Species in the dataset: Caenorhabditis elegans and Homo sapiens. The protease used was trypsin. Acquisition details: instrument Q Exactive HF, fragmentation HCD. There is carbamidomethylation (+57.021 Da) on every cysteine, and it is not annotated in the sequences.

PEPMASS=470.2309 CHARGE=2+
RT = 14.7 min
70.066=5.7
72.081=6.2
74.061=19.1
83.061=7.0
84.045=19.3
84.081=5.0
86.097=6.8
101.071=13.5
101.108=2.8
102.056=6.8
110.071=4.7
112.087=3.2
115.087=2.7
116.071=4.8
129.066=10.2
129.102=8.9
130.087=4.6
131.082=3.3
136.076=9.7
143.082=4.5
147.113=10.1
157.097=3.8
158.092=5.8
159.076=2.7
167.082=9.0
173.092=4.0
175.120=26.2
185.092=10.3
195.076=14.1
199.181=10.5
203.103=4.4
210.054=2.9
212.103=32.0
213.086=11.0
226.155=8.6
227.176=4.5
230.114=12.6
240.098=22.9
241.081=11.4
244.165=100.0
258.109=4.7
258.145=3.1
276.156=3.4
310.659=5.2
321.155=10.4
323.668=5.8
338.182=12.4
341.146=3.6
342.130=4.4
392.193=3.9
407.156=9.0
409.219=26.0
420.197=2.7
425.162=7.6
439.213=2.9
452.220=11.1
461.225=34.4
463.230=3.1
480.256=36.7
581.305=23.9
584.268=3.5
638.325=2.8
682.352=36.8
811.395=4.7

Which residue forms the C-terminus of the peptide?
Arginine [R].

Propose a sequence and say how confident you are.
QETTAAYR (0.99)

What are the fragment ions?
ion	m/z
y1+	175.120
y2+	338.182
y3+	409.219
y4+	480.256
y5+	581.305
y6+	682.352
y7+	811.395
b2+	258.109
y1-NH3+	158.092
y2-NH3+	321.155
y3-NH3+	392.193
y4-NH3+	463.230
b2-H2O+	240.098
b2-NH3+	241.081
b3-H2O+	341.146
b3-NH3+	342.130
b6-H2O+	584.268
a1+	101.071
a2+	230.114
prec-H2O++	461.225
internal AA-CO	115.087
internal AA	143.082
internal TA	173.092
internal TT-H2O	185.092
internal TT	203.103
T immonium	74.061
E-H2O immonium	84.045
E immonium	102.056
R-NH3 immonium	112.087
Y immonium	136.076

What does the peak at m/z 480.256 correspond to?
m/z 480.256 is assigned as y4+, that is, the last 4 residues (AAYR), charge 1+.

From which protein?
LiPid Depleted (lpd-9, Q22641, Caenorhabditis elegans), residues 59 to 66.